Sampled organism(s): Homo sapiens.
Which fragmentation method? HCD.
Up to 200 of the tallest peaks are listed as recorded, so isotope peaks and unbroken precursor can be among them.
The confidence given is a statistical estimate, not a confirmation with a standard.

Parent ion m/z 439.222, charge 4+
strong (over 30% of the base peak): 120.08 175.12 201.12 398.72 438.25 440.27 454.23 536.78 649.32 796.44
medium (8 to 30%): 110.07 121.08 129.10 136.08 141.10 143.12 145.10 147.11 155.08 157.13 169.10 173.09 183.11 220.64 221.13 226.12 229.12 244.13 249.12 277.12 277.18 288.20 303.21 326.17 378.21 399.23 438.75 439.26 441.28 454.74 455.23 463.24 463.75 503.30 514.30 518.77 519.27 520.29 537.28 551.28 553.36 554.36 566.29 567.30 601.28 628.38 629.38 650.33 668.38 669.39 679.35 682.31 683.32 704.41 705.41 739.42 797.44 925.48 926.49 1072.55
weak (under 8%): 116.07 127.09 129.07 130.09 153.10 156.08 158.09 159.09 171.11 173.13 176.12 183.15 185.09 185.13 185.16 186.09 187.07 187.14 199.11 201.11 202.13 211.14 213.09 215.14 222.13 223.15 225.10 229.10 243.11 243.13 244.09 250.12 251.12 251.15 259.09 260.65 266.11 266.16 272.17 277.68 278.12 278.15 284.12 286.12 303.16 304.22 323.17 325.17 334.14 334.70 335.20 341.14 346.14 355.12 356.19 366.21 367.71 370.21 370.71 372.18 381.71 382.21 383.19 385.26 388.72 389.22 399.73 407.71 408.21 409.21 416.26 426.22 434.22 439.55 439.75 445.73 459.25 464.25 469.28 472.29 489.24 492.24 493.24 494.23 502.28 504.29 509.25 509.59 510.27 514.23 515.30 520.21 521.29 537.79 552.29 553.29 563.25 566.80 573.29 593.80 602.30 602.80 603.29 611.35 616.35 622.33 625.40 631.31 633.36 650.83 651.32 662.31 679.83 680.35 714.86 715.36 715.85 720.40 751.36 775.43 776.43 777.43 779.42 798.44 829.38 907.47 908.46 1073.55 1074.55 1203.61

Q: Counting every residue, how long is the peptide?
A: Residues: 16.

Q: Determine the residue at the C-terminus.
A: That is arginine (R).

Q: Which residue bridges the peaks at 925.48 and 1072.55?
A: With a residue mass of 147.07, phenylalanine (F) matches the gap of 147.07.

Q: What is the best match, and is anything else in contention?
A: LDPAGPMFEGADIHKR - very high

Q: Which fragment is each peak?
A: imm H at 110.07, imm F at 120.08, imm F M+1 at 121.08, GP-CO internal at 127.09, AG internal at 129.07, PA-CO internal at 141.10, GP internal at 155.08, y1-NH3 at 158.09, PA internal at 169.10, y1 at 175.12, y1 M+1 at 176.12, DP-CO internal at 185.09, EG internal at 187.07, PM-CO internal at 201.11, a2 at 201.12, a2 M+1 at 202.13, DP internal at 213.09, y3(2+) at 220.64, IH-CO internal at 223.15, PAG internal at 226.12, PM internal at 229.10, b2 at 229.12, GAD internal at 244.09, FE-CO internal at 249.12, FE-CO internal M+1 at 250.12, IH internal at 251.15, HK internal at 266.16, FE internal at 277.12, y4(2+) at 277.18, y4(2+) M+1 at 277.68, FE internal M+1 at 278.12, DPA internal at 284.12, GPM internal at 286.12, y2 at 303.21, y2 M+1 at 304.22, PAGP internal at 323.17, b3 at 326.17, FEG internal at 334.14, y5(2+) at 334.70, y5(2+) M+1 at 335.20, DPAG internal at 341.14, y6(2+) at 370.21, y6(2+) M+1 at 370.71, y7(2+) at 398.72, y7(2+) M+1 at 399.23, y7(2+) M+2 at 399.73, y11(3+) at 434.22, b5 at 454.23, y8(2+) at 463.24, y8(2+) M+1 at 463.75, y8(2+) M+2 at 464.25, y14(3+) at 509.25, y14(3+) M+1 at 509.59, y9(2+) at 536.78, y9(2+) M+1 at 537.28, y9(2+) M+2 at 537.79, b6 at 551.28, b6 M+1 at 552.29, b6 M+2 at 553.29, y4 at 553.36, y4 M+1 at 554.36, PAGPMF internal at 601.28, y10(2+) at 602.30, y10(2+) M+1 at 602.80, y5 at 668.38, y5 M+1 at 669.39, b7 at 682.31, b7 M+1 at 683.32, y13(2+) at 714.86, y13(2+) M+1 at 715.36, y6 at 739.42, y7-NH3 at 779.42, y7 at 796.44, y7 M+1 at 797.44, y7 M+2 at 798.44, b8 at 829.38, y8-H2O at 907.47, y8-NH3 at 908.46, y8 at 925.48, y8 M+1 at 926.49, y9 at 1072.55, y9 M+1 at 1073.55, y9 M+2 at 1074.55

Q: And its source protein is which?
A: Endothelial lipase (LIPG, Q9Y5X9), residues 192 to 207.